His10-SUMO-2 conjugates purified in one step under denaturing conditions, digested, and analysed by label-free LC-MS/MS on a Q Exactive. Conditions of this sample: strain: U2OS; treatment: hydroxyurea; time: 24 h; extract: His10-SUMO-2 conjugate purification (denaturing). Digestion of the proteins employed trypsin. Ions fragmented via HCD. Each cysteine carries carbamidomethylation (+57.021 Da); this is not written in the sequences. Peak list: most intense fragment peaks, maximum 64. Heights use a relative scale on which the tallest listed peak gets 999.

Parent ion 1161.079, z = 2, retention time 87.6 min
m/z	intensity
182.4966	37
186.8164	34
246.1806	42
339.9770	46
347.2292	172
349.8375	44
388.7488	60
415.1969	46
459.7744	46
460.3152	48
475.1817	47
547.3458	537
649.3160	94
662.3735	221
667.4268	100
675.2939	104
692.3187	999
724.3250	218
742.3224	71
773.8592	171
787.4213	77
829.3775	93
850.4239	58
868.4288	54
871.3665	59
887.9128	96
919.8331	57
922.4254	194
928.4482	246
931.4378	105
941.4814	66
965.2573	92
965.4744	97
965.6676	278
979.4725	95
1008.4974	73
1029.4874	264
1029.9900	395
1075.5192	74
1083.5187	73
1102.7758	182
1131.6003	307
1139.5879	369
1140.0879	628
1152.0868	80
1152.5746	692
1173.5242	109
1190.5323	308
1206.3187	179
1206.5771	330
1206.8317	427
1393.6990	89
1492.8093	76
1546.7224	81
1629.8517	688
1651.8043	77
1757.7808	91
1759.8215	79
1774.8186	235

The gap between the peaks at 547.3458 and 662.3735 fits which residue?
The gap equals 115.0277 and corresponds to aspartate (D), which has a residue mass of 115.0269.

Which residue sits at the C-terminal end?
Lysine (K).

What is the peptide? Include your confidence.
(carb)-MRFVDHVFDEQVIDSLTVK [99%]

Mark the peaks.
mz,ion
246.1806,y2
347.2292,y3
460.3152,y4
547.3458,y5
662.3735,y6
1393.6990,y12
1492.8093,y13
1629.8517,y14
692.3187,b5
829.3775,b6
928.4482,b7
1075.5192,b8
1190.5323,b9
724.3250,b11^2+
1546.7224,b12
773.8592,b12^2+
1774.8186,b14
887.9128,b14^2+
931.4378,b15^2+
675.2939,b5-NH3
1173.5242,b9-NH3
1757.7808,b14-NH3
922.4254,b15-H2O^2+
979.4725,b16-NH3^2+
1029.4874,b17-H2O^2+
1029.9900,b17-NH3^2+
1152.0868,prec-H2O^2+
1152.5746,prec-NH3^2+

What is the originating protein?
Dolichyl-diphosphooligosaccharide--protein glycosyltransferase subunit 1 (RPN1, P04843), residues 353 to 371.

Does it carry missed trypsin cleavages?
n = 1; after R2.